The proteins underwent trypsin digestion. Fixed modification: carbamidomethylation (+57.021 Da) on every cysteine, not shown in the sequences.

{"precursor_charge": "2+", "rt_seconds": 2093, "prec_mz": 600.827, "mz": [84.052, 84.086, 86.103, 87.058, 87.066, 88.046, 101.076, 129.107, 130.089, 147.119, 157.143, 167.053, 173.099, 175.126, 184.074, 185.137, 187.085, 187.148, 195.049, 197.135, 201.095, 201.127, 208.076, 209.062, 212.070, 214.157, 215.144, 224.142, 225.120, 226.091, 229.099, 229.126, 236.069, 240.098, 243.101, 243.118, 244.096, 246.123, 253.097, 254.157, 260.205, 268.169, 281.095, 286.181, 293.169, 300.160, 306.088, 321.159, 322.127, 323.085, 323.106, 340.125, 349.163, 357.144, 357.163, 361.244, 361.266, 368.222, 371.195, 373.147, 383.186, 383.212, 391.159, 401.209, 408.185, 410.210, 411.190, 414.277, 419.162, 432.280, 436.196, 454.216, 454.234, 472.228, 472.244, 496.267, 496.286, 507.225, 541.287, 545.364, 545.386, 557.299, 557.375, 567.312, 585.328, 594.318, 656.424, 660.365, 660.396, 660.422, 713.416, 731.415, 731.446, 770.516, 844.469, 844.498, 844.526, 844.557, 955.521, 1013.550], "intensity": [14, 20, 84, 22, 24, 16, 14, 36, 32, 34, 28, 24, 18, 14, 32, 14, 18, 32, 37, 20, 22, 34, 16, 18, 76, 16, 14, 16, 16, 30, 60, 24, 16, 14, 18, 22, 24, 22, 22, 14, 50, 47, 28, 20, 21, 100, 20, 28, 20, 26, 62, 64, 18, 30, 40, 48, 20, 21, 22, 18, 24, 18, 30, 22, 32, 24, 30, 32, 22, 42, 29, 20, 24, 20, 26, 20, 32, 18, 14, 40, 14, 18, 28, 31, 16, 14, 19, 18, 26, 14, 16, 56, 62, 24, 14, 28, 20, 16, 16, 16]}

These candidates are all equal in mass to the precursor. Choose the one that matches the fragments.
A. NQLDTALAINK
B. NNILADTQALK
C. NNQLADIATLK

Final answer: C, NNQLADIATLK.

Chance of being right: 0.99
Ion assignments:
- y_2, 260.205
- y_3, 361.244
- y_4, 432.280
- y_5, 545.364
- y_6, 660.396
- y_7, 731.415
- y_8, 844.526
- b_2, 229.099
- b_3, 357.144
- b_5, 541.287
- y_1-NH3, 130.089
- y_4-H2O, 414.277
- y_7-H2O, 713.416
- y_9-NH3, 955.521
- b_2-NH3, 212.070
- b_3-NH3, 340.125
- a_1, 87.058
- a_2, 201.095
- IAT-H2O internal, 268.169
- IAT internal, 286.181
- LAD internal, 300.160
- ADIA internal, 371.195
- DIAT internal, 401.209